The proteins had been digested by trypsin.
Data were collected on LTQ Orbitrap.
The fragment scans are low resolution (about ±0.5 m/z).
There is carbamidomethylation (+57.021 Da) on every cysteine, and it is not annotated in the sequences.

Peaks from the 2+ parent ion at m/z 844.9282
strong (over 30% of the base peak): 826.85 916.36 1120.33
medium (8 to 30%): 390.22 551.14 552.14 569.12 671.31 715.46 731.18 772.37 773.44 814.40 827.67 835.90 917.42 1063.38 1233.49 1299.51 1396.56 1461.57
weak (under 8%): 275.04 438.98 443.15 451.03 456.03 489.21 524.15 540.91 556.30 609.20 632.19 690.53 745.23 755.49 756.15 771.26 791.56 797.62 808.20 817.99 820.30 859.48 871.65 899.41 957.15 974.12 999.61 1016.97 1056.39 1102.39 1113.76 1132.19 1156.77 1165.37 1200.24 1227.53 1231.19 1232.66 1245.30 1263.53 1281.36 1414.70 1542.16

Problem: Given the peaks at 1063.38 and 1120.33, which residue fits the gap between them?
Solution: Gap of 56.95 observed, consistent with residue mass 57.02 for glycine (G).

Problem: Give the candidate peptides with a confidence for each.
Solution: QVDLIGFGSGPEVDQK, confident, 99%

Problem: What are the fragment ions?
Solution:
275.04 → y(2)
390.22 → y(3)
456.03 → b(4)
489.21 → y(4)
551.14 → b(5)-H2O
552.14 → b(5)-NH3
569.12 → b(5)
609.20 → b(6)-NH3
715.46 → y(6)
731.18 → y(14)++
745.23 → a(7)
772.37 → y(7)
835.90 → prec-H2O++
859.48 → y(8)
916.36 → y(9)
1063.38 → y(10)
1102.39 → y(11)-H2O
1120.33 → y(11)
1233.49 → y(12)
1299.51 → b(13)
1396.56 → b(14)-H2O
1414.70 → b(14)
1461.57 → y(14)

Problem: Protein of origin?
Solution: Leucine aminopeptidase 2, chloroplastic (Os02g0794700, Q6K669), residues 255 to 270.